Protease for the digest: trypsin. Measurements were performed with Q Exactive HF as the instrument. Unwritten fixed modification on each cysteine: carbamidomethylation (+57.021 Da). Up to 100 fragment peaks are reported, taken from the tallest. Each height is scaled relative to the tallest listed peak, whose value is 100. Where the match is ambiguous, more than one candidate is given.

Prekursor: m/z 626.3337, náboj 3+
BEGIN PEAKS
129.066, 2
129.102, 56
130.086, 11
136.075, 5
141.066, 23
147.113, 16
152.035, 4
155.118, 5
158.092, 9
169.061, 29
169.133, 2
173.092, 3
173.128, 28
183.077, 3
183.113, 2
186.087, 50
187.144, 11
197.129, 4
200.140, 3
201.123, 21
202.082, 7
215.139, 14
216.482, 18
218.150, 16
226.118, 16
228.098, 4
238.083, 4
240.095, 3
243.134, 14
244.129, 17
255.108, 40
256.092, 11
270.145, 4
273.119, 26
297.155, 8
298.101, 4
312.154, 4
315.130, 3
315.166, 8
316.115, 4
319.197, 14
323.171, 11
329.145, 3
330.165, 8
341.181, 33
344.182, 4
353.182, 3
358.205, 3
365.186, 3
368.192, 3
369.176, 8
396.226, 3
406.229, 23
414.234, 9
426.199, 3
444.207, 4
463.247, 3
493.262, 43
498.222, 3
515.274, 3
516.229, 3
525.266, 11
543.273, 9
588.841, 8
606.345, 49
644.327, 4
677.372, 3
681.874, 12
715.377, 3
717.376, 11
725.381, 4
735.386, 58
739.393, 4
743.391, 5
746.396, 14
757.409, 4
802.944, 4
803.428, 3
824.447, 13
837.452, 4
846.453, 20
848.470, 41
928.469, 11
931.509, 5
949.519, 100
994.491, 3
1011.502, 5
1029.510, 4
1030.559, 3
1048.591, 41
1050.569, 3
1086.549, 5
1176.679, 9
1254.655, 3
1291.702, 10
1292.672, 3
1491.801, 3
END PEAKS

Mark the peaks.
y1 = 147.113 | y2 = 218.150 | y3 = 319.197 | y4 = 406.229 | y5 = 493.262 | y6 = 606.345 | y7 = 735.386 | y7 2+ = 368.192 | y8 = 848.470 | y9 = 949.519 | y10 = 1048.591 | y11 = 1176.679 | y11 2+ = 588.841 | y12 = 1291.702 | y13 2+ = 681.874 | y14 = 1491.801 | y14 2+ = 746.396 | y15 2+ = 802.944 | y16 2+ = 846.453 | b2 = 186.087 | b3 = 273.119 | b9 = 928.469 | b10 = 1029.510 | y1-H2O = 129.102 | y1-NH3 = 130.086 | y2-H2O = 200.140 | y2-NH3 = 201.123 | y7-H2O = 717.376 | y9-H2O = 931.509 | y16-H2O 2+ = 837.452 | b2-NH3 = 169.061 | b3-H2O = 255.108 | b3-NH3 = 256.092 | b4-NH3 = 369.176 | b5-NH3 = 498.222 | b10-H2O = 1011.502 | a2 = 158.092 | internal TA = 173.092 | internal TL-CO = 187.144 | internal TL-H2O = 197.129 | internal NS = 202.082 | internal TL = 215.139 | internal LE = 243.134 | internal DK = 244.129 | internal NSL-H2O = 297.155 | internal EAD-H2O = 298.101 | internal SLE-H2O = 312.154 | internal NSL = 315.166 | internal EAD = 316.115 | internal SLE = 330.165 | internal TLE = 344.182 | internal ADKV = 414.234 | internal NSLE = 444.207

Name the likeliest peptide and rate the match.
1. ANSLEADKVTLELSSTAK, probability 99%

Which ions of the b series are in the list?
b2, b3, b9 and b10.

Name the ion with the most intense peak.
The ion y9 gives the peak at m/z 949.519; it corresponds to the last 9 residues (TLELSSTAK), charge 1+.

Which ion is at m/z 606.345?
Ion: y6. m/z: 606.345. Corresponds to the last 6 residues (LSSTAK), charge 1+.

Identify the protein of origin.
Carbohydrate-binding domain-containing protein (IGS65_007965, A0AAX1K1I4), residues 293 to 310.